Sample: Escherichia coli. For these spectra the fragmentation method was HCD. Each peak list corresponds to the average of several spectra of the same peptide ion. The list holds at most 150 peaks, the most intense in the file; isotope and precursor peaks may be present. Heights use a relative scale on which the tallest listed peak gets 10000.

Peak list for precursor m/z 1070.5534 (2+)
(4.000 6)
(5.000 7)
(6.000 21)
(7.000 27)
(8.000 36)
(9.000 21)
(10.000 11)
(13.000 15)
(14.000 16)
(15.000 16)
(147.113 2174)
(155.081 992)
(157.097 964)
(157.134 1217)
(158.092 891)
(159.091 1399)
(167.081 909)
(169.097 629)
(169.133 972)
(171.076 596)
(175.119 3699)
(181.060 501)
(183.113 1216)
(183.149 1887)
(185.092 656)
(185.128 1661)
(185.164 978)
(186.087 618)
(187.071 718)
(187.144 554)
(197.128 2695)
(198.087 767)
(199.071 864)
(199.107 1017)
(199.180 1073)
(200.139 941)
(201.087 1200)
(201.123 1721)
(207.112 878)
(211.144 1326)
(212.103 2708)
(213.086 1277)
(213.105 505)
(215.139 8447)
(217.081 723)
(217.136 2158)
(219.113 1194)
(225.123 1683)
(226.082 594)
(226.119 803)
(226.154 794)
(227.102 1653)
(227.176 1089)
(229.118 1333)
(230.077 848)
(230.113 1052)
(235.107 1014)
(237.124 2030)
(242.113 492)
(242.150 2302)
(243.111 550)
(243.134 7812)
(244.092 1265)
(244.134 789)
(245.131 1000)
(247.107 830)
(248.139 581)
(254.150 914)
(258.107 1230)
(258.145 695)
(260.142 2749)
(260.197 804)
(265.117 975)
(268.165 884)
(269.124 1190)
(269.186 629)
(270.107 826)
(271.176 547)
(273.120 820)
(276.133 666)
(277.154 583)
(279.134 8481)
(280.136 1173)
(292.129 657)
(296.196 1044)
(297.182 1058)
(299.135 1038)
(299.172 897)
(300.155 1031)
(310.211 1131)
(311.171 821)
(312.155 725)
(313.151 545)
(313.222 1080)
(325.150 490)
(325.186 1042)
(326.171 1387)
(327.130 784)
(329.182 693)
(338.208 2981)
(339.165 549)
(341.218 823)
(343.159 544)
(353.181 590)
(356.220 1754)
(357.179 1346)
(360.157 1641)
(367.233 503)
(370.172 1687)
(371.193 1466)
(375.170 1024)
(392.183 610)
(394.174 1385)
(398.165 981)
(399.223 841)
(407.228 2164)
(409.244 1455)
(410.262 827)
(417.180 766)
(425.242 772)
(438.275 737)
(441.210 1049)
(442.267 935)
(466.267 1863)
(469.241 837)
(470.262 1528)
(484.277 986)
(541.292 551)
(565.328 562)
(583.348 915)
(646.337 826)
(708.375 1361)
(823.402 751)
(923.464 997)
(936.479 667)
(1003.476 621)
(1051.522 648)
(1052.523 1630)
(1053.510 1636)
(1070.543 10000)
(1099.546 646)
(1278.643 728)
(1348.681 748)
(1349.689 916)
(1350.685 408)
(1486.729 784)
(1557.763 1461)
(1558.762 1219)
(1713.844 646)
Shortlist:
1. ELLAGVATNTAYLDGLMKPY	90%
Calculated monoisotopic mass: 2139.0922 Da; Share of listed intensity explained: 36%; Backbone bonds with an ion: 12 of 19; Source protein: Transcription antitermination protein NusB (nusB, P0A780); Protein's organism: Escherichia coli
Identified fragments:
215.139 → a2
225.123 → b2-H2O
242.150 → internal-LAG
243.134 → b2
244.134 → b2 isotope
279.134 → y2
280.136 → y2 isotope
299.172 → internal-AGVA
329.182 → internal-GVAT
338.208 → b3-H2O
341.218 → internal-LAGV
356.220 → b3
392.183 → internal-YLD
399.223 → internal-LDGL
407.228 → y3
409.244 → b4-H2O
417.180 → internal-DGLM
466.267 → b5-H2O
484.277 → b5
583.348 → b6
708.375 → y6
823.402 → y7
936.479 → y8
1070.543 → prec++
1099.546 → y9
1486.729 → y13
1557.763 → y14
1558.762 → y14 isotope
1713.844 → y16